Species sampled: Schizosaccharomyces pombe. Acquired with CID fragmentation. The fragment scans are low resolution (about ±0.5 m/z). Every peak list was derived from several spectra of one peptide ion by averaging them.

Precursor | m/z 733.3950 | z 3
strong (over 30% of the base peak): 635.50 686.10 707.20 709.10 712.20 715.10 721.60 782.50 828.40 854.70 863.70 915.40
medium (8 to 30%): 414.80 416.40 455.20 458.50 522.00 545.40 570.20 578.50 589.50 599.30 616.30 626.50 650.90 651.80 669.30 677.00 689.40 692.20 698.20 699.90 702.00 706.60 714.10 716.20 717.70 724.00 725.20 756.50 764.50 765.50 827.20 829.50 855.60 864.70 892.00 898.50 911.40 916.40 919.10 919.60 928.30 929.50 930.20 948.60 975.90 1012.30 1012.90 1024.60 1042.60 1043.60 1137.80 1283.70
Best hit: ETIEPVLFLLQSPDAEIQR (high, 99%)
Bonds covered: 15 of 18
Taxon: Schizosaccharomyces pombe
Residues whose order the peaks leave open: E1-I3, P13-D14
Fragment ions: 416.40 y3; 545.40 y4; 616.30 y5; 828.40 y7; 414.80 y7++; 915.40 y8; 1043.60 y9; 635.50 y11++; 709.10 y12++; 863.70 y15++; 928.30 y16++; 570.20 b5; 669.30 b6; 782.50 b7; 929.50 b8; 1042.60 b9; 522.00 b9++; 578.50 b10++; 1283.70 b11; 686.10 b12++; 892.00 b16++; 948.60 b17++; 1012.90 b18++; 599.30 y5-NH3; 455.20 b4-H2O; 764.50 b7-H2O; 911.40 b8-H2O; 677.00 b12-H2O++; 829.50 y7 iso1; 916.40 y8 iso1